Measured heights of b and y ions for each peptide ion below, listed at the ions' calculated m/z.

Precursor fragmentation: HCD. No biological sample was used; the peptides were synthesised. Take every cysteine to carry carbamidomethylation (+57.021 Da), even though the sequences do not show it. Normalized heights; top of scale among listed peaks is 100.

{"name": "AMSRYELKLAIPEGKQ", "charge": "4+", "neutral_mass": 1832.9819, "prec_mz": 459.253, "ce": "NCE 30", "peaks": [[147.076,29.6,"y1"],[203.085,7.4,"b2"],[275.171,8.7,"y2"],[279.648,100.0,"y5^2+"],[332.193,33.2,"y3"],[426.208,3.2,"b7^2+"],[461.235,23.4,"y4"],[490.255,9.2,"b8^2+"],[544.642,8.0,"y14^3+"],[546.797,20.7,"b9^2+"],[558.288,83.0,"y5"],[563.312,24.6,"b15^3+"],[582.316,56.2,"b10^2+"],[588.322,1.5,"y15^3+"],[638.858,9.3,"b11^2+"],[738.324,12.6,"b6"],[742.409,2.2,"y7"],[851.408,23.1,"b7"],[979.503,10.2,"b8"],[1092.587,2.2,"b9"],[1163.624,1.4,"b10"]]}

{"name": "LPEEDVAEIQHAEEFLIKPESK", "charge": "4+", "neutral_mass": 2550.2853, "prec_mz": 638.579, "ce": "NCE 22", "peaks": [[147.113,9.9,"y1"],[211.144,23.7,"b2"],[234.145,84.6,"y2"],[340.187,10.4,"b3"],[460.240,10.8,"y4"],[481.289,20.1,"y8^2+"],[519.275,6.9,"y13^3+"],[556.970,17.7,"y14^3+"],[588.335,11.3,"y5"],[599.984,7.7,"y15^3+"],[623.663,22.2,"y16^3+"],[631.307,17.4,"b11^2+"],[645.851,17.7,"y11^2+"],[656.686,12.6,"y17^3+"],[695.028,18.3,"y18^3+"],[701.419,7.5,"y6"],[714.380,24.6,"y12^2+"],[738.043,22.5,"y19^3+"],[773.390,100.0,"b20^3+"],[778.409,7.6,"y13^2+"],[781.057,63.9,"y20^3+"],[795.868,13.8,"b14^2+"],[813.408,65.6,"y21^3+"],[869.402,16.2,"b15^2+"],[883.404,17.7,"b8"],[925.944,9.0,"b16^2+"]]}

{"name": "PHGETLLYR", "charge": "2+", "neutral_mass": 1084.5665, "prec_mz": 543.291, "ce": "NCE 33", "peaks": [[175.119,8.6,"y1"],[235.119,45.0,"b2"],[292.140,2.2,"b3"],[338.182,2.2,"y2"],[421.183,1.1,"b4"],[451.266,2.1,"y3"],[494.764,100.0,"y8^2+"],[564.350,1.9,"y4"],[635.315,1.4,"b6"],[665.398,7.0,"y5"],[748.399,1.2,"b7"],[794.441,6.6,"y6"],[851.462,59.3,"y7"],[988.521,5.4,"y8"]]}

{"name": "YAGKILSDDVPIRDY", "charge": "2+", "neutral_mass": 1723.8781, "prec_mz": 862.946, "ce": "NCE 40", "peaks": [[182.081,1.1,"y1"],[235.108,39.2,"b2"],[292.129,14.1,"b3"],[297.108,2.3,"y2"],[420.224,17.0,"b4"],[453.209,12.0,"y3"],[533.308,32.5,"b5"],[566.293,3.1,"y4"],[663.346,49.4,"y5"],[717.385,0.8,"y12^2+"],[733.424,0.6,"b7"],[762.414,100.0,"y6"],[772.409,1.9,"b14^2+"],[877.441,31.0,"y7"],[963.478,0.9,"b9"],[992.468,8.2,"y8"],[1079.500,31.3,"y9"],[1192.584,41.7,"y10"],[1305.668,25.4,"y11"],[1433.763,1.1,"y12"],[1490.785,3.2,"y13"],[1561.822,0.7,"y14"]]}

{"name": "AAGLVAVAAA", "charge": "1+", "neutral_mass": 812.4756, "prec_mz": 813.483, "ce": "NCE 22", "peaks": [[161.092,0.2,"y2"],[232.129,1.0,"y3"],[313.187,9.0,"b4"],[331.198,1.3,"y4"],[402.235,7.8,"y5"],[412.255,21.4,"b5"],[483.293,59.0,"b6"],[501.303,4.3,"y6"],[582.361,100.0,"b7"],[614.387,0.4,"y7"],[653.398,96.9,"b8"],[671.409,1.5,"y8"],[724.435,92.7,"b9"],[742.446,0.3,"y9"]]}